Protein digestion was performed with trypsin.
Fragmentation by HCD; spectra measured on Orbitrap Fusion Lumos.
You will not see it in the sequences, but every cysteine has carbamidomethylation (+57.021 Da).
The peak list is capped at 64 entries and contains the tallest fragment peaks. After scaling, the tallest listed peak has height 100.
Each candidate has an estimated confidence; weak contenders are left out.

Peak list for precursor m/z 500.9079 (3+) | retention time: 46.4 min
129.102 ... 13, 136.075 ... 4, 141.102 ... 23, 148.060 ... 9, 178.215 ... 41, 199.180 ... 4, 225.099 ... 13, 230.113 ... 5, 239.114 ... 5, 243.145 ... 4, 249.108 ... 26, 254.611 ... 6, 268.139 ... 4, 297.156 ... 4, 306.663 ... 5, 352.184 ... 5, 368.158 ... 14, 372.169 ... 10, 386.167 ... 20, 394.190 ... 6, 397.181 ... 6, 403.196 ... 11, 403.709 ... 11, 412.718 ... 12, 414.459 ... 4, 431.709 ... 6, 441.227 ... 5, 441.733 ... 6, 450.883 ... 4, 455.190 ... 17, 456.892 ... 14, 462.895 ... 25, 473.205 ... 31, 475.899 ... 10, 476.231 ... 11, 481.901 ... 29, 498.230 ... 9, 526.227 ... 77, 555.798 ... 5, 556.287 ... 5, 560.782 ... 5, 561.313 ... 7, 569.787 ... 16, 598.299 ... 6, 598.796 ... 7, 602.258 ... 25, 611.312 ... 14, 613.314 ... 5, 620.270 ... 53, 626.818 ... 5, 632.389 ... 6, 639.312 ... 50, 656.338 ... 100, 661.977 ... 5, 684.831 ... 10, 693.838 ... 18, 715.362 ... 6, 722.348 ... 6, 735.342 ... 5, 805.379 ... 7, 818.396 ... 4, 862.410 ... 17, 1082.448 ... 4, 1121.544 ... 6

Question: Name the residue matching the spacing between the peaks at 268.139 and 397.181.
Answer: That is a gap of 129.042, so it matches glutamate (E) (residue mass 129.043).

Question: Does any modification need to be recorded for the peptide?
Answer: Yes, record cyclisation to pyroglutamate on the N-terminus and a diglycine remnant of ubiquitin on K6.

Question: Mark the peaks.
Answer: 526.227: b4; 620.270: y5; 639.312: b5; 473.205: y4; 249.108: y2; 602.258: y5-H2O; 386.167: y3; 862.410: y6; 455.190: y4-H2O; 611.312: a5; 368.158: y3-H2O; 225.099: int(SH); 372.169: int(FSH); 148.060: y1; 498.230: a4; 397.181: b3; 254.611: b4-H2O²⁺; 431.709: y6²⁺; 626.818: b9²⁺; 441.227: b6²⁺; 239.114: int(HT); 268.139: b2

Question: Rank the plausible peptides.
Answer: (pyro)-QREEIK(gg)FSHTE (0.99)